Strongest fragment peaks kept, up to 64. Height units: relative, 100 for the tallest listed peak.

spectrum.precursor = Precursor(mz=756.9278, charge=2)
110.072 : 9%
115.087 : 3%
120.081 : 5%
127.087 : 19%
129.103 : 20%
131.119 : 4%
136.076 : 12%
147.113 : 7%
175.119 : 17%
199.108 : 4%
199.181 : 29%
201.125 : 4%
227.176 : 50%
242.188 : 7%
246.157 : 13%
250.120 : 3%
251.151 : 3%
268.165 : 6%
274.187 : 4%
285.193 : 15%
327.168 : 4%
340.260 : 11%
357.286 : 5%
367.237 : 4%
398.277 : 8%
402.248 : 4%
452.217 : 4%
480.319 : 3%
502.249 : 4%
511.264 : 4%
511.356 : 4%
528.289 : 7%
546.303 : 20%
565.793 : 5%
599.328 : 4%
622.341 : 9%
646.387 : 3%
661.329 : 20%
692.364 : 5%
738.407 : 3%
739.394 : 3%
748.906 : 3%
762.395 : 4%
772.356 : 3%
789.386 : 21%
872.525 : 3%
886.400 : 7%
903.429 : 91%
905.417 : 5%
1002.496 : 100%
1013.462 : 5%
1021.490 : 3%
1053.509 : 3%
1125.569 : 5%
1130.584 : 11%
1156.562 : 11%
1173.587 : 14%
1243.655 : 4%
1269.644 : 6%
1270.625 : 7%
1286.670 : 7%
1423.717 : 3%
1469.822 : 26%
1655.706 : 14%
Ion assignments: 175.119 -> y1; 199.181 -> a2; 227.176 -> b2; 274.187 -> y2; 285.193 -> internal-LK[Carbamyl]; 340.260 -> b3; 398.277 -> internal-LLK[Carbamyl]; 402.248 -> y3; 452.217 -> y8(2+); 511.356 -> b4; 528.289 -> y5-18; 546.303 -> y5; 661.329 -> y6; 772.356 -> y7-17; 789.386 -> y7; 886.400 -> y8-17; 903.429 -> y8; 1002.496 -> y9; 1156.562 -> y10-17; 1173.587 -> y10; 1269.644 -> y11-17; 1286.670 -> y11
Proposed peptide: ILLK[Carbamyl]VNQDGSQVR
Certainty: probable, 90%
Precursor mass error: -0.6 ppm
Bond coverage: 10 of 12

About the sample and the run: The sample under study is from Enterobacter cloacae. Sample details: strain: ATCC 23355; material: cell lysate; extract: streptavidin enrichment of click-labelled proteins. The proteins were cleaved with trypsin. Data were collected on Q Exactive Plus. Charge deconvolution was applied to those fragments whose charge was readable.